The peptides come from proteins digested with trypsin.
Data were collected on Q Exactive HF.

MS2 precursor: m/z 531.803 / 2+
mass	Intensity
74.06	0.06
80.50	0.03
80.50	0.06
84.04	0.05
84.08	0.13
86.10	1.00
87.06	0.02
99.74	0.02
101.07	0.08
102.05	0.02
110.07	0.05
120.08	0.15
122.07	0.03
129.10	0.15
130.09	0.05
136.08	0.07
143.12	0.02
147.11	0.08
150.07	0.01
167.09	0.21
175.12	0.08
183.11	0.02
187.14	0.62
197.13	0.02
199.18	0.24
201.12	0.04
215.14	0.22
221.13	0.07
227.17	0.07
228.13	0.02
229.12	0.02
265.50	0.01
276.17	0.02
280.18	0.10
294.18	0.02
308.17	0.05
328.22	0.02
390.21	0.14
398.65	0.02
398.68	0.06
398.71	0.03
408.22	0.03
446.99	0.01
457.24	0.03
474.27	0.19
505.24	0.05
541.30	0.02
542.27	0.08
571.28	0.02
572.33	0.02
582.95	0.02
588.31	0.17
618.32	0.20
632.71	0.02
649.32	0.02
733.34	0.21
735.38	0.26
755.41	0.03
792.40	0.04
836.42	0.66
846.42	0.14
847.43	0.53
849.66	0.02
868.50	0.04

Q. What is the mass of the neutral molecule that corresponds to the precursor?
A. 1061.591 Da [(m/z − 1.00728) × 2].

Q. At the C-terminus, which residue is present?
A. Arginine (R).

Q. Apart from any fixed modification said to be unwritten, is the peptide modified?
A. No modifications to list.

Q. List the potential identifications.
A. LLTFNPTTR
Certainty: strong

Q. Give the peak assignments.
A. 86.10 imm. L/I, 836.42 y7, 187.14 internal LT-CO, 735.38 y6, 199.18 a2, 215.14 internal LT, 474.27 y4, 588.31 y5, 120.08 imm. F, 175.12 y1, 227.17 b2, 74.06 imm. T, 457.24 y4-NH3, 276.17 y2, 571.28 y5-NH3, 197.13 internal LT-H2O, 328.22 b3, 87.06 imm. N